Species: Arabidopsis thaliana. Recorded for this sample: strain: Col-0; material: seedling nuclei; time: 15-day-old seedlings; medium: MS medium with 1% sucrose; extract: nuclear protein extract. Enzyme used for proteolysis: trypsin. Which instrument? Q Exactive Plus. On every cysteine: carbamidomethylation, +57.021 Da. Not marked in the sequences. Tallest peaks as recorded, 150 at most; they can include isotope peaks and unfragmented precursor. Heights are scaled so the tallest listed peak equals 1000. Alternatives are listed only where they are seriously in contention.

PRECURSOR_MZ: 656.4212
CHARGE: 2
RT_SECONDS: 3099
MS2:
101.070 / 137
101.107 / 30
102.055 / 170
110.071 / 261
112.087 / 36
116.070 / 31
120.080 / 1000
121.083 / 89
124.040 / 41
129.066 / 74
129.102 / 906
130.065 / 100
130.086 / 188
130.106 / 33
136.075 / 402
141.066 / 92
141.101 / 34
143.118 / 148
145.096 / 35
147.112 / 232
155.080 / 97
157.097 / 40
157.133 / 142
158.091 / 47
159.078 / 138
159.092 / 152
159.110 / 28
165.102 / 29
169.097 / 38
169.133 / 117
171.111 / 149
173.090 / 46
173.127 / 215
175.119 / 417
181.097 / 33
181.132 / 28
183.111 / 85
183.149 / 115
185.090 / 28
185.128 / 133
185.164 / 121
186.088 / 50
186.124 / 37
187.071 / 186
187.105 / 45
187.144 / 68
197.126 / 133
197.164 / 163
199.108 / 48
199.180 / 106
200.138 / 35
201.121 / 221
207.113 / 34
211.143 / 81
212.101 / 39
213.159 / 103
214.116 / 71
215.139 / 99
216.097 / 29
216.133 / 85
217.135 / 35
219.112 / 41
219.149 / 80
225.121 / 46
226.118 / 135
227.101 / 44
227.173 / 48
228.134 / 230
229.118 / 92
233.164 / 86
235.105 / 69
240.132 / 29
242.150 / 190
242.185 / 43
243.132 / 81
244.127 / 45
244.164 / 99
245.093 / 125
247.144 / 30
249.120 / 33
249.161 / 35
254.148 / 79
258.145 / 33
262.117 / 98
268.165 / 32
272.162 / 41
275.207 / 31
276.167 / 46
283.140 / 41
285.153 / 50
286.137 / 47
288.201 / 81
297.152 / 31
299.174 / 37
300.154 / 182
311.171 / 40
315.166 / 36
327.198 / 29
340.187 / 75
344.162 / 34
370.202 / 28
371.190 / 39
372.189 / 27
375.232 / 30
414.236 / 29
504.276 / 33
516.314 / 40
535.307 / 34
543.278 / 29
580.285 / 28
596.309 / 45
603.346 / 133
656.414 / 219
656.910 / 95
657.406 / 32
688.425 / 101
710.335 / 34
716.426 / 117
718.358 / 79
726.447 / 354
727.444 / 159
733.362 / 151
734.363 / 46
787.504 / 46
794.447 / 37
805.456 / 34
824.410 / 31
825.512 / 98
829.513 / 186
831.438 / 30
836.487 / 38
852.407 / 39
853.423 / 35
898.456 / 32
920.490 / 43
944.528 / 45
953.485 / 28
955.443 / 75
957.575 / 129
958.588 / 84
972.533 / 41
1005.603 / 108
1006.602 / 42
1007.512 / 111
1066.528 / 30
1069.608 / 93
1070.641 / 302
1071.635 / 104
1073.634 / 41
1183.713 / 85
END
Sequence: KLLQLLVELSR, probable
Calculated monoisotopic mass: 1310.8286 Da | Mass error: -0.6 ppm | Bond coverage: 8 of 10 | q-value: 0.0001 | Measured neutral mass: 1310.828 Da | Residues whose order the peaks leave open: K1-L2, L9-S10
What each peak is: imm(Q) (101.070) | a1 (101.107) | imm(E) (102.055) | imm(R-NH3) (112.087) | y1-NH3 (158.091) | y1 (175.119) | b2 (242.185) | y3 (375.232) | y4 (504.276) | y5 (603.346) | y6 (716.426) | y7 (829.513) | y8 (957.575) | y9 (1070.641) | y9 13C (1071.635)